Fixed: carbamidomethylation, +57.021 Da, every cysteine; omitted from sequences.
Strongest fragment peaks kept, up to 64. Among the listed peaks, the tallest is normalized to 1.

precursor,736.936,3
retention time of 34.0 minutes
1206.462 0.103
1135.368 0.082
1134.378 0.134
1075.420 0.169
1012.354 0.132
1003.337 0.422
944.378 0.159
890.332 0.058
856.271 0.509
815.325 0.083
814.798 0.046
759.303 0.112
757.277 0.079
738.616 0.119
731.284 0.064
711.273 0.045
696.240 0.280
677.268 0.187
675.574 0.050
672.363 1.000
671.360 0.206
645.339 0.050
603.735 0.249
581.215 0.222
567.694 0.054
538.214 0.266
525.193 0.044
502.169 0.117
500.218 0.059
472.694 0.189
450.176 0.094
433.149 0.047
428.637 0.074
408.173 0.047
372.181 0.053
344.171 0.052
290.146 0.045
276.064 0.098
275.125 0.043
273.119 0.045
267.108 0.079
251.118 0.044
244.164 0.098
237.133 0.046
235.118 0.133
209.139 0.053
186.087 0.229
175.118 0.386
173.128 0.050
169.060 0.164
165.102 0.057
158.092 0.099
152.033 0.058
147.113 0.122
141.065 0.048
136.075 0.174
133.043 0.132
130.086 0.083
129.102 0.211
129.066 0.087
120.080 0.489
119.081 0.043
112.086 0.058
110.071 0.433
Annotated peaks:
y1	175.118
y2	290.146
y3	450.176
y4	581.215
y5	696.240
y6	856.271
y6++	428.637
y7	1003.337
y7++	502.169
y8	1134.378
y8++	567.694
y15++	1012.354
b2	186.087
b7++	408.173
b8	944.378
b8++	472.694
b9	1075.420
b9++	538.214
b10	1206.462
b10++	603.735
b11++	677.268
b12++	757.277
b13++	814.798
y2-NH3	273.119
y3-NH3	433.149
b2-NH3	169.060
a2	158.092
int(PH)	235.118
int(HE)	267.108
int(HH)	275.125
int(CD)	276.064
int(HEEE)	525.193
int(PHHEEE)	759.303
Imm-H	110.071
Imm-R-NH3	112.086
Imm-F	120.080
Imm-C(cam)	133.043
Putative peptide: GQPHHEEEMMFCDMCDR
Probability: 99%
Not ruled out: none close
Backbone bonds with an ion: 11 of 16
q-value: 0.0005
Protein: PHD finger protein 10 (PHF10, Q8WUB8)
Location: 440-456
Precursor neutral mass: 2207.786 Da
Termini: one end was not made by the enzyme

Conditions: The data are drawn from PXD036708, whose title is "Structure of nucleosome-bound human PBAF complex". Derived from Homo sapiens. Sample conditions: strain: Expi293F; material: purified recombinant PBAF complex bound to acetylated nucleosome; treatment: DSS cross-linking with ADP-BeF3. Digestion: trypsin. The spectra come from Q Exactive, and fragmentation was by HCD.